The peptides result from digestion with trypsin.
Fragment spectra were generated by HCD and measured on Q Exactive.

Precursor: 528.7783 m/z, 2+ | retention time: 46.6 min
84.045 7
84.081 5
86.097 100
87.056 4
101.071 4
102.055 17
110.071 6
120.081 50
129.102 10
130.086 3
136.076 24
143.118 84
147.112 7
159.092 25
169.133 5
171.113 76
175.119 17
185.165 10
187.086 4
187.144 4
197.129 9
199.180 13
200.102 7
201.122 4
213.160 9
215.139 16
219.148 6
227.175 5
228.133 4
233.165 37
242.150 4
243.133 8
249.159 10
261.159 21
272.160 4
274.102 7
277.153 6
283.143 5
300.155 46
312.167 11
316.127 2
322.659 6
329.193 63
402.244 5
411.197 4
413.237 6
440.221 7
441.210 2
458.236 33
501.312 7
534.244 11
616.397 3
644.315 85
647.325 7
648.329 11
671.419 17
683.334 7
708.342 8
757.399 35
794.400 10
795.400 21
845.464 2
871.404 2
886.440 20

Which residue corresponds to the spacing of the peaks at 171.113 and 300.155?
Peak-to-peak difference 129.042; matches glutamate (E), residue mass 129.043.

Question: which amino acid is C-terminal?
Arginine, symbol R.

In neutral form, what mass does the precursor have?
It comes to 1055.542 Da, via (m/z − 1.00728) × 2.

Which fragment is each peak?
y1 175.119
y3 329.193
y4 458.236
y5 644.315
y5²⁺ 322.659
y6 757.399
y7 886.440
b2 171.113
b3 300.155
b4 413.237
y3-NH3 312.167
y4-H2O 440.221
y4-NH3 441.210
a2 143.118
a3 272.160
internal LE-CO 215.139
internal LE 243.133
internal WE 316.127
immonium E-H2O 84.045
immonium L/I 86.097
immonium E 102.055
immonium W 159.092

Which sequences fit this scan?
1) GLELWEPGR 99%

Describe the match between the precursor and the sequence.
The computed m/z is 528.7773; the error is therefore +1.9 ppm.